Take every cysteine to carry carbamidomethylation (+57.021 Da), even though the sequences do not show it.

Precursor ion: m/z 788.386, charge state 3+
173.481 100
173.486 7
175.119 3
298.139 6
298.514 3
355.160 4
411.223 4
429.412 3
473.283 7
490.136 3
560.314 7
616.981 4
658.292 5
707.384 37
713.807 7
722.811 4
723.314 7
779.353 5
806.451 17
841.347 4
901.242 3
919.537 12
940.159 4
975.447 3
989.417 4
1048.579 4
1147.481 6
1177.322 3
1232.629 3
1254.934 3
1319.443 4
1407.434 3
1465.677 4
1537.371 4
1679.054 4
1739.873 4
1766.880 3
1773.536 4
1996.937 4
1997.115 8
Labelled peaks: 175.12 y1, 473.28 y4, 560.31 y5, 707.38 y6, 806.45 y7, 919.54 y8, 1048.58 y9, 989.42 b8, 1147.48 b10, 658.29 b12^2+, 722.81 b13^2+, 779.35 b14^2+, 841.35 b7-17, 713.81 b13-18^2+, 298.14 int PAE, 355.16 int GPAE, 411.22 int PAEL
Match: QSDNHIYMTGPAELVFSGQLR (fairly high, 90%)
Mods: none
Taxon: Chlamydomonas reinhardtii
Observed mass: 2362.136 Da

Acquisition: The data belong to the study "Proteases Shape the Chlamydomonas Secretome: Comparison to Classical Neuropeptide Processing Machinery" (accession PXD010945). Organism(s): Chlamydomonas reinhardtii. The sample: material: soluble secretome of mating gametes; extract: SDS-PAGE gel slice, tryptic digest. The protease here was trypsin. Acquired on Orbitrap Fusion with HCD.